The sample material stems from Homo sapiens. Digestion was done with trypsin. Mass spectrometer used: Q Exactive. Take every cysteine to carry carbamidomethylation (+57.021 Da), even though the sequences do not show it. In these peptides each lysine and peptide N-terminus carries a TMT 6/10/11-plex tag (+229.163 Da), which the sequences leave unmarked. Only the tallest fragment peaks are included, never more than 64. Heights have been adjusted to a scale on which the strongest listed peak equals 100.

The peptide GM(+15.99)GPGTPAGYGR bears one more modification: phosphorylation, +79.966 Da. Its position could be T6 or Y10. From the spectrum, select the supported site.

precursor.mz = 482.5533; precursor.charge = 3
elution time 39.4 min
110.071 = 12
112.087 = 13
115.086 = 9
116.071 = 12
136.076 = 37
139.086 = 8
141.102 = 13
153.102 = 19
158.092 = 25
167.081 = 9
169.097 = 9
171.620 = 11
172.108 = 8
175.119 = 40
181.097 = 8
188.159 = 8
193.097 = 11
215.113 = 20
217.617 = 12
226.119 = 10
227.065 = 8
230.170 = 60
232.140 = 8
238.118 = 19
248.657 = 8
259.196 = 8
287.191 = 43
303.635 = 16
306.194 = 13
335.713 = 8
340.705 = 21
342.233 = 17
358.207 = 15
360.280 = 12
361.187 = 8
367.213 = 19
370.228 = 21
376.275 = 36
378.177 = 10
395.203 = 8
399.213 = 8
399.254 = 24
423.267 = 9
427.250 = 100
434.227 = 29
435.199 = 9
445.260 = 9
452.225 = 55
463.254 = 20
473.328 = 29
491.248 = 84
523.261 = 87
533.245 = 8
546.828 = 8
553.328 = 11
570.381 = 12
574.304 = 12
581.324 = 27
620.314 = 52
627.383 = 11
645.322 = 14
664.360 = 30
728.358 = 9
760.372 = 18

There is a fit between y4 at 452.225, y5 at 523.261 and y6 at 620.314 and T6, and none between y4 at 452.225, y5 at 523.261 and y6 at 620.314 and Y10. site: T6 | peptide: GM(+15.99)GPGT(+79.97)PAGYGR.

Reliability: 99%
Explained peaks: 112.087: immonium R-NH3; 136.076: immonium Y; 141.102: PA-CO internal; 158.092: y1-NH3; 169.097: PA internal; 175.119: y1; 215.113: y2-NH3; 226.119: PAG internal; 230.170: cleaved tag; 232.140: y2; 259.196: a1; 287.191: b1; 370.228: b2-CH4SO; 378.177: y3-NH3; 395.203: y3; 427.250: b3-CH4SO; 434.227: b2; 435.199: y4-NH3; 452.225: y4; 463.254: a3; 491.248: b3; 523.261: y5; 581.324: b5-CH4SO; 620.314: y6; 645.322: b5; 728.358: b6-H3PO4; 760.372: y8-H3PO4